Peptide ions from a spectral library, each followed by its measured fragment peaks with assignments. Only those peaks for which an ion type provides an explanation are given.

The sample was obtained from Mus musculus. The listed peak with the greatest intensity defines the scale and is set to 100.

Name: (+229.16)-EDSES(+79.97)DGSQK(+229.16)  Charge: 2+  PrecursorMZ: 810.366
```
1) {230.171, 100} "cleaved tag"
2) {331.219, 11} "a1"
3) {359.213, 14} "b1"
4) {376.276, 32} "y1"
5) {474.241, 34} "b2"
6) {487.309, 4} "y2-NH3"
7) {504.335, 5} "y2"
8) {533.277, 5} "a3"
9) {561.273, 6} "b3"
10) {591.367, 5} "y3"
11) {648.389, 24} "y4"
12) {662.320, 6} "a4"
13) {690.315, 9} "b4"
14) {761.376, 16} "precursor-H3PO4²⁺"
15) {763.417, 4} "y5"
16) {832.442, 4} "y6-H3PO4"
17) {874.365, 18} "b6-H3PO4"
18) {1048.513, 6} "y8-H3PO4"
```
Chance of being right: 99%

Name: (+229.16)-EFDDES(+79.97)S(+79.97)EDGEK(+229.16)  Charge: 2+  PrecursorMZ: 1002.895
```
1) {230.171, 100} "cleaved tag"
2) {331.219, 17} "a1"
3) {359.214, 25} "b1"
4) {376.277, 33} "y1"
5) {478.287, 5} "a2"
6) {505.320, 4} "y2"
7) {506.282, 6} "b2"
8) {562.341, 29} "y3"
9) {621.310, 24} "b3"
10) {677.368, 5} "y4"
11) {718.326, 3} "b4-H2O"
12) {736.337, 29} "b4"
13) {806.411, 3} "y5"
14) {837.385, 4} "a5"
15) {865.381, 8} "b5"
16) {875.441, 3} "y6-H3PO4"
17) {934.402, 3} "b6-H3PO4"
```
Chance of being right: 99%